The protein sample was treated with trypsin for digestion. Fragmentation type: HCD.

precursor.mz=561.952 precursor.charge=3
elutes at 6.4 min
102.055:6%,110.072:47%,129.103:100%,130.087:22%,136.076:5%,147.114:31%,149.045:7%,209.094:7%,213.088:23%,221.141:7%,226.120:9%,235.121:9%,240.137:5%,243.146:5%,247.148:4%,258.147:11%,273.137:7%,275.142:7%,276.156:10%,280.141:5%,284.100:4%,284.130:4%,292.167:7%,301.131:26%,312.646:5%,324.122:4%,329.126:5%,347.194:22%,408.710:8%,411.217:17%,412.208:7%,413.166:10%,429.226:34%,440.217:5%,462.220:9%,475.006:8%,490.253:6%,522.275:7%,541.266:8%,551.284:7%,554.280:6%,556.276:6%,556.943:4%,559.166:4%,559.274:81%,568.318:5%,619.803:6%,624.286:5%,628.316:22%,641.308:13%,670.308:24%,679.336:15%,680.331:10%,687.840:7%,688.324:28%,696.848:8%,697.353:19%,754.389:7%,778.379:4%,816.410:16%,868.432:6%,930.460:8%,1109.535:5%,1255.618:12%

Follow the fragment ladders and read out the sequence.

Precursor (3+) at m/z 561.952: neutral mass 1682.834 Da.

With water plus a proton (19.018) as the starting point, the y ladder from the C-terminus reads:
y1 147.114: +128.096 = K
y2 276.156: +129.042 = E
y3 347.194: +71.038 = A
y4 462.220: +115.026 = D
y5 559.274: +97.054 = P
y6 688.324: +129.050 = E
y7 816.410: +128.086 = K
y8 930.460: +114.050 = N
y? 1255.618: +325.158 = an unassigned stretch
Beyond the last y ion, up to the whole peptide (MH+): 428.22 = an unassigned stretch

For the b series, read from the N-terminus and start from a proton (1.007):
b2 292.167: +291.160 = a gap that could be K + Y
b3 429.226: +137.059 = H
b5 641.308: +212.082 = a gap that could be D + P
b6 754.389: +113.081 = L/I
b7 868.432: +114.043 = N

The steps fix <gap 291.160>H<gap 212.082>LNKEPDAEK, where a mass stands for residues that they leave open. Leu and Ile weigh the same, so both are written L.

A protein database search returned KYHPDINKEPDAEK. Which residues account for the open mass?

KY accounts for the 291.160 gap (calc. 291.158).
PD accounts for the 212.082 gap (calc. 212.080).
Peptide mass: 1682.826 Da (calculated).

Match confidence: 99%
Peak labels:
y1	147.114
y2	276.156
y3	347.194
y4	462.220
y5	559.274
y5 2+	280.141
y6	688.324
y7	816.410
y7 2+	408.710
y8	930.460
y9 2+	522.275
y11	1255.618
y11 2+	628.316
y12 2+	696.848
y13 2+	778.379
b2	292.167
b3	429.226
b5	641.308
b6	754.389
b7	868.432
y1-H2O	129.103
y1-NH3	130.087
y2-H2O	258.147
y5-H2O	541.266
y6-H2O	670.308
y11-NH3 2+	619.803
y12-H2O 2+	687.840
b2-NH3	275.142
b3-H2O	411.217
b5-NH3	624.286
b5-NH3 2+	312.646
b8-NH3 2+	490.253
b9-H2O 2+	554.280
parent-NH3 3+	556.276
int(PD)	213.088
int(HP)	235.121
int(NK)	243.146
int(YH-CO)	273.137
int(YH)	301.131
int(EPDA)	413.166
int(PDIN)	440.217
int(PDINKE)	697.353
E immonium	102.055
H immonium	110.072
Y immonium	136.076